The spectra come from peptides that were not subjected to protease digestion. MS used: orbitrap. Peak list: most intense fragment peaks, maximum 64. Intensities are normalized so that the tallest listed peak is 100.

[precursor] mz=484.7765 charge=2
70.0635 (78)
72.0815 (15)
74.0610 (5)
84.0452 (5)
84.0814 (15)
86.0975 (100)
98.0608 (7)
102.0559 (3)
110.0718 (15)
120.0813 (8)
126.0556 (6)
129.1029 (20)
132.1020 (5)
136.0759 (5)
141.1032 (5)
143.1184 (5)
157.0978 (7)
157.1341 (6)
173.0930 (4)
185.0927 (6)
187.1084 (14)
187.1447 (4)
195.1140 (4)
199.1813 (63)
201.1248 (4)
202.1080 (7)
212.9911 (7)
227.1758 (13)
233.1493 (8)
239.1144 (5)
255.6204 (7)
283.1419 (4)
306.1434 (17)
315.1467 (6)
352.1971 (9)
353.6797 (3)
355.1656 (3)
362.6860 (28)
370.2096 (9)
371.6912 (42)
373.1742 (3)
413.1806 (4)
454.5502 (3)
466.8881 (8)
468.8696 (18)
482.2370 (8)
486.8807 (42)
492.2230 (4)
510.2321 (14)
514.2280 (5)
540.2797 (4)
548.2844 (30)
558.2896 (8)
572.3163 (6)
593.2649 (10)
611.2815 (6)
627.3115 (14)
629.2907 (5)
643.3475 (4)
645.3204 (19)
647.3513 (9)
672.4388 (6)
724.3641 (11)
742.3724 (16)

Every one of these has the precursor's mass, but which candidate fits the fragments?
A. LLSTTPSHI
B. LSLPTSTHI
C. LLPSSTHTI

C, that is, LLPSSTHTI.

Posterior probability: 99%
Ion assignments: 132.1020 [y1]; 233.1493 [y2]; 370.2096 [y3]; 558.2896 [y5]; 645.3204 [y6]; 742.3724 [y7]; 371.6912 [y7++]; 227.1758 [b2]; 352.1971 [y3-H2O]; 540.2797 [y5-H2O]; 627.3115 [y6-H2O]; 724.3641 [y7-H2O]; 362.6860 [y7-H2O++]; 199.1813 [a2]; 157.0978 [int(PS-CO)]; 185.0927 [int(PS)]; 239.1144 [int(TH)]; 373.1742 [int(PSST)]; 413.1806 [int(SSTH)]; 510.2321 [int(PSSTH)]; 611.2815 [int(PSSTHT)]; 70.0635 [imm. P]; 74.0610 [imm. T]; 86.0975 [imm. L/I]; 110.0718 [imm. H]